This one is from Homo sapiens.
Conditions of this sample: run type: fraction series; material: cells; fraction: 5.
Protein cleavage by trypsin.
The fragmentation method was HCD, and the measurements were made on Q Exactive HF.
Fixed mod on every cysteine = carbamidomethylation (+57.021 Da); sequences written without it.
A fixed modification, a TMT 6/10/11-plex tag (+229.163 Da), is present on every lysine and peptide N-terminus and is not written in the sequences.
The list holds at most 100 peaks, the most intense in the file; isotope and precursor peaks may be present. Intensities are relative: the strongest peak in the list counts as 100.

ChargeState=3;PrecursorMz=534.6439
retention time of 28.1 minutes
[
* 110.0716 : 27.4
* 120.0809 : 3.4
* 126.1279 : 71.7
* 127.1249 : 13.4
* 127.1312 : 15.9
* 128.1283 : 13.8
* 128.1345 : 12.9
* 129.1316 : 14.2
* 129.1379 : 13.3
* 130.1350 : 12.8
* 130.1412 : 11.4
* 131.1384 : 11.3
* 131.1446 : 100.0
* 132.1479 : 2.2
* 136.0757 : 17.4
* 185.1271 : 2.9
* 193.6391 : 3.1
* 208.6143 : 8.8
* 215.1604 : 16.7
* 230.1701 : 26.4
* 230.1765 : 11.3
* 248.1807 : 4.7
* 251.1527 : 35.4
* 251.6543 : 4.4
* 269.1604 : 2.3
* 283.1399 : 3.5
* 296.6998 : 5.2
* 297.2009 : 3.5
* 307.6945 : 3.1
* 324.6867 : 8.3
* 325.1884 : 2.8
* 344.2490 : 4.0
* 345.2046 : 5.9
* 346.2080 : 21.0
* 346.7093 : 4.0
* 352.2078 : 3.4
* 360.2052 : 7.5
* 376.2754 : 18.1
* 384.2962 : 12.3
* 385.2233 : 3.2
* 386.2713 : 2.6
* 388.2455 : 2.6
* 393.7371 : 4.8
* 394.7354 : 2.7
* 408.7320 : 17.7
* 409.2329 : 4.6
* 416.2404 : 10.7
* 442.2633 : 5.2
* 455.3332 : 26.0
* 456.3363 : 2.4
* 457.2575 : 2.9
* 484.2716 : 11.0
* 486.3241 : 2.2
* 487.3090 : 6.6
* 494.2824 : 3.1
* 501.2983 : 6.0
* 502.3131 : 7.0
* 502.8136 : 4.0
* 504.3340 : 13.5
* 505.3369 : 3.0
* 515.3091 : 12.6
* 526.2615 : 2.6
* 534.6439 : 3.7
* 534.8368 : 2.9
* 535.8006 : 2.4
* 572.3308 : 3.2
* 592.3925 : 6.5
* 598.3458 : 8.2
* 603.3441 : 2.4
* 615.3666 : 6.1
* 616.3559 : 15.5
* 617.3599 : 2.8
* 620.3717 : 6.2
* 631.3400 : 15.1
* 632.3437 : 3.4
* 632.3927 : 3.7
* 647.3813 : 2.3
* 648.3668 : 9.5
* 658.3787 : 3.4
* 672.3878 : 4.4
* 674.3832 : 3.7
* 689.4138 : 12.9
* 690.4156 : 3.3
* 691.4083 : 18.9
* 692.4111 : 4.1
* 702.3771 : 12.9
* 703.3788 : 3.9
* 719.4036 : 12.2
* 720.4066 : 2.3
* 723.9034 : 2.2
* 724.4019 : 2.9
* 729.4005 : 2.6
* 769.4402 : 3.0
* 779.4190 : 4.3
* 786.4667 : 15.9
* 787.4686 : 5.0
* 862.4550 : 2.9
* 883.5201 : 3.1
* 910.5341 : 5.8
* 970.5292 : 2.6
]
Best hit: RDFAPPGQQK, 99%
Theoretical neutral mass: 1600.9091 Da
Share of listed intensity explained: 68%
Bonds covered: 9 of 9
Protein: Voltage-gated monoatomic cation channel TMEM109 (TMEM109, Q9BVC6)
Location: 37-46
Annotated peaks:
131.1446	reporter
126.1279	reporter
251.1527	b2^2+
230.1701	tag ion
691.4083	a4
376.2754	y1
408.7320	b5^2+
127.1312	reporter
786.4667	y5
631.3400	b3-NH3
129.1316	reporter
128.1283	reporter
504.3340	y2
127.1249	reporter
129.1379	reporter
702.3771	b4-NH3
128.1345	reporter
689.4138	y4
130.1350	reporter
719.4036	b4
130.1412	reporter
131.1384	reporter
484.2716	b2-NH3
648.3668	b3
324.6867	b3^2+
360.2052	b4^2+
487.3090	y2-NH3
620.3717	a3
615.3666	y3-NH3
501.2983	b2
442.2633	y6^2+
787.4686	y5 M+1
393.7371	y5^2+
409.2329	b5^2+ M+1
251.6543	b2^2+ M+1
672.3878	y4-NH3
692.4111	a4 M+1
703.3788	b4-NH3 M+1
534.6439	precursor^3+
632.3927	y3
283.1399	int. PGQ
120.0809	immonium F
632.3437	b3-NH3 M+1
690.4156	y4 M+1
385.2233	y5-NH3^2+
883.5201	y6
193.6391	b1^2+
505.3369	y2 M+1
769.4402	y5-NH3
457.2575	b6^2+
325.1884	b3^2+ M+1
386.2713	b1
970.5292	b7
720.4066	b4 M+1
132.1479	reporter M+1
486.3241	y2-H2O